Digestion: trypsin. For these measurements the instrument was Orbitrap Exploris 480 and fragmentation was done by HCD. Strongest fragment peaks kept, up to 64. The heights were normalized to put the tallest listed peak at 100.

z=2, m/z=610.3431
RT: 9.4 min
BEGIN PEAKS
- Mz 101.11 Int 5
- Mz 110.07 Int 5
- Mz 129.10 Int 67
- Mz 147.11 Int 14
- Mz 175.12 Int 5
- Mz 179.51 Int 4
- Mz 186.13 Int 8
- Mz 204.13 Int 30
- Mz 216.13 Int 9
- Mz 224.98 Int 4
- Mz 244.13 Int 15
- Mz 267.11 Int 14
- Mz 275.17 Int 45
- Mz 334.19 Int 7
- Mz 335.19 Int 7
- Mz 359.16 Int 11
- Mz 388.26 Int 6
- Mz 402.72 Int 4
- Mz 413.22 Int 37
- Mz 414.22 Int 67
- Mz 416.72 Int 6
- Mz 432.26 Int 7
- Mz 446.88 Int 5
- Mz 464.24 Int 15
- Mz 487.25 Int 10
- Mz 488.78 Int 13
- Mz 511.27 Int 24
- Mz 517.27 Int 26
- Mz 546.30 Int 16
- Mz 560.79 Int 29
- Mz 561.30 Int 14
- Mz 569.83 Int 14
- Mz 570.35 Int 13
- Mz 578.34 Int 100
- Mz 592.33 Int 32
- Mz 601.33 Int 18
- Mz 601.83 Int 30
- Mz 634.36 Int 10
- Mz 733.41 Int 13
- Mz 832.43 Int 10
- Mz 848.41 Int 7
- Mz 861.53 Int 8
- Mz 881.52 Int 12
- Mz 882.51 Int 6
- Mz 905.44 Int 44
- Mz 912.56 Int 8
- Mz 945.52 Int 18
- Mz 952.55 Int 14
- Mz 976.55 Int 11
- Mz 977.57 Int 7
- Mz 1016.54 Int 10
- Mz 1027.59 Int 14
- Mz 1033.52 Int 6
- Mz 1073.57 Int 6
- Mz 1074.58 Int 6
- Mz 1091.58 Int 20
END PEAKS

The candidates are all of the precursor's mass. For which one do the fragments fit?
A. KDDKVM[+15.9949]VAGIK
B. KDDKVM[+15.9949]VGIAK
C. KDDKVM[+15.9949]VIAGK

C

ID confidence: 99%
Interpreted peaks: precursor-64^2+ 578.34, y1-18 129.10, y3 275.17, precursor-17^2+ 601.83, y2 204.13, y10 1091.58, b8 945.52, y10^2+ 546.30, b2 244.13, y10-64 1027.59, y1 147.11, b9-64 952.55, y9^2+ 488.78, b8-64 881.52, b3 359.16, y9 976.55, b4 487.25, b7 832.43, y6 634.36, a2 216.13, y8 861.53, y2-18 186.13, y4 388.26, b10 iso1 1074.58, b10 1073.57, b7^2+ 416.72, a1 101.11